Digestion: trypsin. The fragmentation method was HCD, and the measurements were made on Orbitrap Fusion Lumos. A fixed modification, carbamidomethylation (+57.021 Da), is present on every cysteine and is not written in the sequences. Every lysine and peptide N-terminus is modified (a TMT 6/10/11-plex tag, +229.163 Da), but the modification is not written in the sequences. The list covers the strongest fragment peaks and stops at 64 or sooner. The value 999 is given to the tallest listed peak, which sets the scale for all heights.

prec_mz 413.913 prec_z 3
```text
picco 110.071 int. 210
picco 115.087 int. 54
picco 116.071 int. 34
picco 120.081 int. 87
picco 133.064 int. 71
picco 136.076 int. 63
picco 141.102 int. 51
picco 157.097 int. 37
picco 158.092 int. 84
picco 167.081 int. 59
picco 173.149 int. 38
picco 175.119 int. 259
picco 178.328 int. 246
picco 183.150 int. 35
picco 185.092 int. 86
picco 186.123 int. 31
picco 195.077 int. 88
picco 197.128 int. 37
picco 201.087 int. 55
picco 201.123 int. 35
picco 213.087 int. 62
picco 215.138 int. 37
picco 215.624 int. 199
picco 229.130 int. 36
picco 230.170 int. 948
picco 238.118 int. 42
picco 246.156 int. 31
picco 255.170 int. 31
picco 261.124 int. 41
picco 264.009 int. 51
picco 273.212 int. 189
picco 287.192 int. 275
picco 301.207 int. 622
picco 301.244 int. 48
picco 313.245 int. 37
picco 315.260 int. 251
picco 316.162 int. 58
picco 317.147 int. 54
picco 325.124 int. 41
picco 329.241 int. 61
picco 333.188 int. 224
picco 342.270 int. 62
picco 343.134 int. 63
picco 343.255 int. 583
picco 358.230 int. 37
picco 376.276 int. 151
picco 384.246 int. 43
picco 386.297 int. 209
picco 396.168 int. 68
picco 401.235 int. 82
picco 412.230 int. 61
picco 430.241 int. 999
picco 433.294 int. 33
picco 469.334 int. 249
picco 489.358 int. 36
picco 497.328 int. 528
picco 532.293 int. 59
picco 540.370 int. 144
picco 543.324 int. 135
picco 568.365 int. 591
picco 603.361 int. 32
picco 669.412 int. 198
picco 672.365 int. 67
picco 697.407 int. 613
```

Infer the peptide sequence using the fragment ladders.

The 3+ precursor ion, m/z 413.913, has neutral mass 1238.717 Da.

With water plus a proton (19.018) as the starting point, the y ladder from the C-terminus reads:
y1 175.119: +156.101 = R
y2 246.156: +71.037 = A
y3 333.188: +87.032 = S
y4 430.241: +97.053 = P
y5 543.324: +113.083 = L/I
y6 672.365: +129.041 = E
What remains between the final y ion and the whole peptide (MH+)? 567.36 = an unresolved gap

b ladder, starting at 1.007 for a proton, read from the N-terminus:
b1 287.192: +286.185 = G with the terminal +229.16
b2 384.246: +97.054 = P
b3 497.328: +113.082 = L/I
b4 568.365: +71.037 = A
b5 697.407: +129.042 = E

So the match is GPLAELPSAR, and its mass works out to 1238.719 Da. These steps cannot tell L from I.

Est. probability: 0.99
Annotated peaks:
m/z 430.241: y4
m/z 230.170: intact tag
m/z 697.407: b5
m/z 568.365: b4
m/z 497.328: b3
m/z 287.192: b1
m/z 175.119: y1
m/z 469.334: a3
m/z 333.188: y3
m/z 215.624: y4^2+
m/z 669.412: a5
m/z 540.370: a4
m/z 543.324: y5
m/z 185.092: PS internal
m/z 158.092: y1-17
m/z 672.365: y6
m/z 412.230: y4-18
m/z 167.081: PS-18 internal
m/z 316.162: y3-17
m/z 201.087: AE internal
m/z 384.246: b2
m/z 157.097: PS-28 internal
m/z 229.130: y2-17
m/z 246.156: y2